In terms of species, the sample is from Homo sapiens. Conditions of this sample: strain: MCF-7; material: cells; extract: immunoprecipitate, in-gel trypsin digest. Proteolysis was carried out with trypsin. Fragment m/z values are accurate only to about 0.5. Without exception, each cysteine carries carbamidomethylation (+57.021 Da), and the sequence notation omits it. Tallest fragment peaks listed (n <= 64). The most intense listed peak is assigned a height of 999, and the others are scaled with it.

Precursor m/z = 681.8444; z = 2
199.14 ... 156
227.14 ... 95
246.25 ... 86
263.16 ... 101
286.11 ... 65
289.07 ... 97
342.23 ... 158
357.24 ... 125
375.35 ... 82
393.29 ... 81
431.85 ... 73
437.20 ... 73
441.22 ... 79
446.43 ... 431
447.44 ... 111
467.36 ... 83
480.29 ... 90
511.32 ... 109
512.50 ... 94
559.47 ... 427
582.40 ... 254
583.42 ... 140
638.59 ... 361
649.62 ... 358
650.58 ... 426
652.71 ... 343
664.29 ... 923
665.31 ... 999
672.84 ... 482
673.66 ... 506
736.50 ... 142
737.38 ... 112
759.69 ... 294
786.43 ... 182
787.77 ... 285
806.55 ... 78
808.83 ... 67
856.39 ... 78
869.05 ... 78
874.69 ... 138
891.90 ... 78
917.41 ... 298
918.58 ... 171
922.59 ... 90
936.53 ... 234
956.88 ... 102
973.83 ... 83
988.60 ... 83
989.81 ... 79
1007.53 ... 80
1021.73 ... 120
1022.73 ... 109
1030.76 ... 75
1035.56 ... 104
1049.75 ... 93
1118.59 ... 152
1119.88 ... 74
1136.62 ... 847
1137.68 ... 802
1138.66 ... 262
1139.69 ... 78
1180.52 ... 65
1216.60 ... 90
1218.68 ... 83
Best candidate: (+26.02)-SLDM(+15.99)DSIIAEVK - 0.50
Precursor neutral mass: 1361.674 Da
Fragment ions: y2 246.25 | y3 375.35 | y4 446.43 | y5 559.47 | y7 759.69 | y8 874.69 | y9 1021.73 | y9^2 511.32 | y10 1136.62 | b2 227.14 | b3 342.23 | b8 917.41 | b9 988.60 | b11 1216.60 | y3-H2O 357.24 | y8-H2O 856.39 | y10-H2O 1118.59 | b7-H2O 786.43 | a2 199.14 | precursor-H2O^2 672.84 | y4 13C 447.44 | b8 13C 918.58